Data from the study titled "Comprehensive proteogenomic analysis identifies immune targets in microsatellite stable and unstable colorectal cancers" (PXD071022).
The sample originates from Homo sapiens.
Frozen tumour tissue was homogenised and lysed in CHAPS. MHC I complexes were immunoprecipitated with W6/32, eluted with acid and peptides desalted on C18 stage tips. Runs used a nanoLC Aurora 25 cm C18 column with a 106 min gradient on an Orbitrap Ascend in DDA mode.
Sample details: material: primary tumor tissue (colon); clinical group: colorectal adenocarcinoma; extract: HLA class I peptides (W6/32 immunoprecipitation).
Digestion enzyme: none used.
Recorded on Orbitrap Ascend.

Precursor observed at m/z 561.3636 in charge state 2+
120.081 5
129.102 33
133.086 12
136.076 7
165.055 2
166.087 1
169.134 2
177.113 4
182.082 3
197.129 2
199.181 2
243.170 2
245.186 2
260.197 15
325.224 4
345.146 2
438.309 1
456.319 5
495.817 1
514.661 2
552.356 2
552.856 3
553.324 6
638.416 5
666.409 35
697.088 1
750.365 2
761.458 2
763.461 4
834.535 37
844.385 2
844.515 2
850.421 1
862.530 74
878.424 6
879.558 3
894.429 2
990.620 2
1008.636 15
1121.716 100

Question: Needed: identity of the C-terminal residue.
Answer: L/I, leucine or isoleucine.

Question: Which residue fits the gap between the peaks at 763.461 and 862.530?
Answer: The difference is 99.069, which corresponds to valine (V), residue mass 99.068.

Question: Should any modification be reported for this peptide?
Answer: The answer is no.

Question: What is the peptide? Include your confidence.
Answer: RPWLLPVKL
Estimated confidence: 0.99

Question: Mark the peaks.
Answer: 243.170: y2-NH3 | 260.197: y2 | 325.224: int(PVK) | 438.309: y4-H2O | 456.319: y4 | 495.817: b8^2 | 552.356: prec-H2O^2 | 552.856: prec-NH3^2 | 553.324: b4 | 638.416: a5 | 666.409: b5 | 763.461: b6 | 834.535: a7 | 844.515: b7-H2O | 862.530: b7 | 990.620: b8 | 1121.716: prec